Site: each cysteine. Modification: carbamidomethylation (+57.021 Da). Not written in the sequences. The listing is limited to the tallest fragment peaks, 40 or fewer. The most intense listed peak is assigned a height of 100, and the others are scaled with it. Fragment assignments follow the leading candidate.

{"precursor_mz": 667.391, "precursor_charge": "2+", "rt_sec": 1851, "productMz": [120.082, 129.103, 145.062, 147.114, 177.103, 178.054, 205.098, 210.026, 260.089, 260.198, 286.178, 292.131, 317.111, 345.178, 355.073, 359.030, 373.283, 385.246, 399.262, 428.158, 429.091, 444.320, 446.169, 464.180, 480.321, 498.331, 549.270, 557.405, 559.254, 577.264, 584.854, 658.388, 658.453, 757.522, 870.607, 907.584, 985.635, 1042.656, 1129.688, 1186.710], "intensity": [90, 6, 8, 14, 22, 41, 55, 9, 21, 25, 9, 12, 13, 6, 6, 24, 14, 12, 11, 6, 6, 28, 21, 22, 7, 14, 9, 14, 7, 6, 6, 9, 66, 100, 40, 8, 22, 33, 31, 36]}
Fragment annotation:
  120.082 immonium F
  129.103 y(1)-H2O
  145.062 int GS
  147.114 y(1)
  177.103 a(2)
  205.098 b(2)
  260.089 int SGD
  260.198 y(2)
  286.178 int TIA
  292.131 b(3)
  317.111 int GSGD
  373.283 y(3)
  385.246 int VTIA
  399.262 int TIAI
  444.320 y(4)
  446.169 b(5)-H2O
  464.180 b(5)
  549.270 a(6)
  557.405 y(5)
  559.254 b(6)-H2O
  577.264 b(6)
  584.854 y(12)-H2O 2+
  658.388 precursor-H2O 2+
  658.453 y(6)
  757.522 y(7)
  870.607 y(8)
  985.635 y(9)
  1042.656 y(10)
  1129.688 y(11)
  1186.710 y(12)
Proposed peptide: FGSGDIVTIAILK
How sure: 99%
Theoretical neutral mass: 1332.7653 Da
Share of listed intensity explained: 86%
Bonds covered: 12 of 12
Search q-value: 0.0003
Species: Kuenenia stuttgartiensis
Precursor neutral mass: 1332.767 Da
Cleavage: one end was not made by the enzyme

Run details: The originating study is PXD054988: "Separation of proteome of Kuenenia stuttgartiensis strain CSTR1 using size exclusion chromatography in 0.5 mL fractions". The sample was obtained from Candidatus Kuenenia stuttgartensis. Experimental condition: run type: fraction series; strain: CSTR1; material: cell extract; extract: size exclusion fraction F4 (0.5 mL); fraction: F4. Digestion enzyme: trypsin. The instrument was Orbitrap Fusion, and the fragmentation method was HCD.